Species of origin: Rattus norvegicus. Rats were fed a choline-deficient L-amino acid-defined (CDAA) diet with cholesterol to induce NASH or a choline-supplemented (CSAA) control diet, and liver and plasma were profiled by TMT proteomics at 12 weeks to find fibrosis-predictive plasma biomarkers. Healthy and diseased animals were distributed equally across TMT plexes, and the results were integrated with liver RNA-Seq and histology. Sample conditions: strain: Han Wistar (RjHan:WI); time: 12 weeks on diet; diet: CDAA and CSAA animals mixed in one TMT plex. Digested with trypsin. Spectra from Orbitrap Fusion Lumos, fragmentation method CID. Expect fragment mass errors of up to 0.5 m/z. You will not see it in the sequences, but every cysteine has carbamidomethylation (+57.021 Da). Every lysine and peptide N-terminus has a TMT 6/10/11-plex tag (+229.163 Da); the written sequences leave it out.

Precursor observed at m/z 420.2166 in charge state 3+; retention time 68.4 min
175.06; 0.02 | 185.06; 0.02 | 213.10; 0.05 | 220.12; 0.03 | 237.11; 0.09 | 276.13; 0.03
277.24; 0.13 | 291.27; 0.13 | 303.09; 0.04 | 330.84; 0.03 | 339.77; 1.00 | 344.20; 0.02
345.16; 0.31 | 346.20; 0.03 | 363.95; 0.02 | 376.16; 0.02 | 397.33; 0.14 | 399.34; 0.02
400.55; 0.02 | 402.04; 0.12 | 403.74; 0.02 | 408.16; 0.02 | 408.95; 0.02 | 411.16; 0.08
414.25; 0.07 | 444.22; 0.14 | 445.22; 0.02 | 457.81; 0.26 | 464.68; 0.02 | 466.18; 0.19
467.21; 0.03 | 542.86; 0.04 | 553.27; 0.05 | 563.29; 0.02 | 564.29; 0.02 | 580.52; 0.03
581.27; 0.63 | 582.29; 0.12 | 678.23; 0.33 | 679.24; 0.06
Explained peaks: 175.06 -> y1, 303.09 -> y3, 466.18 -> y4, 678.23 -> y6, 457.81 -> y8²⁺, 345.16 -> b1, 444.22 -> b2, 397.33 -> b5²⁺, 542.86 -> b8²⁺, 553.27 -> a3, 291.27 -> y5²⁺ or b3²⁺, 339.77 -> y6²⁺ or b4²⁺, 581.27 -> b3 or y5, 445.22 -> b2 iso1, 467.21 -> y4 iso1, 679.24 -> y6 iso1
Candidate: DVHPDYGAR (prob. 0.99)
Chemical formula: C52[13C]4H84N15[15N]O17
Matched intensity: 77%
Bond coverage: 6 of 8
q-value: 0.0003
Taxon: Rattus norvegicus
Termini: one end was not made by the enzyme